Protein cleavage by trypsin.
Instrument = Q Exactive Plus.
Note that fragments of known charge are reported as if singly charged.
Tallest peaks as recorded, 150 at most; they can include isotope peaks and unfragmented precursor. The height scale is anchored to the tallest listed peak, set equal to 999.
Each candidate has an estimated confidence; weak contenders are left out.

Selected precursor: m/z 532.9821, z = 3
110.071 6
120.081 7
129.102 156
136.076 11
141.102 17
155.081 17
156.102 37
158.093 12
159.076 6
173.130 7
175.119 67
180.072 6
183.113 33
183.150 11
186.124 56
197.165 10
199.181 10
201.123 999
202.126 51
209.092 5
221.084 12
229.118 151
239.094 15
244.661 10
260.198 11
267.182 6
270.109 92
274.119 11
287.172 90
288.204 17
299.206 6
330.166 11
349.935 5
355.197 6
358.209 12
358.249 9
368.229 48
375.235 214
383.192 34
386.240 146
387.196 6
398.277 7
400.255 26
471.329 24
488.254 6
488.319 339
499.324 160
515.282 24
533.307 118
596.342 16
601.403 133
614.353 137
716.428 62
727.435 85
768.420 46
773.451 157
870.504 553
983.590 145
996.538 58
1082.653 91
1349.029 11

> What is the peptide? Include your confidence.
#1 DITGKVLPGDIISIR, 99%

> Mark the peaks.
155.081 -> int PG | 158.093 -> y1-NH3 | 159.076 -> int TG | 175.119 -> y1 | 186.124 -> int GK | 201.123 -> a2 | 202.126 -> a2 13C | 229.118 -> b2 | 244.661 -> y4 2+ | 270.109 -> int PGD | 287.172 -> int TGK | 288.204 -> y2 | 330.166 -> b3 | 358.209 -> y3-NH3 | 375.235 -> y3 | 383.192 -> int LPGD | 386.240 -> int TGKV | 398.277 -> int GKVL | 400.255 -> int ITGK | 488.319 -> y4 | 515.282 -> b5 | 596.342 -> b6-H2O | 601.403 -> y5 | 614.353 -> b6 | 716.428 -> y6 | 727.435 -> b7 | 773.451 -> y7 | 870.504 -> y8 | 983.590 -> y9 | 996.538 -> b10 | 1082.653 -> y10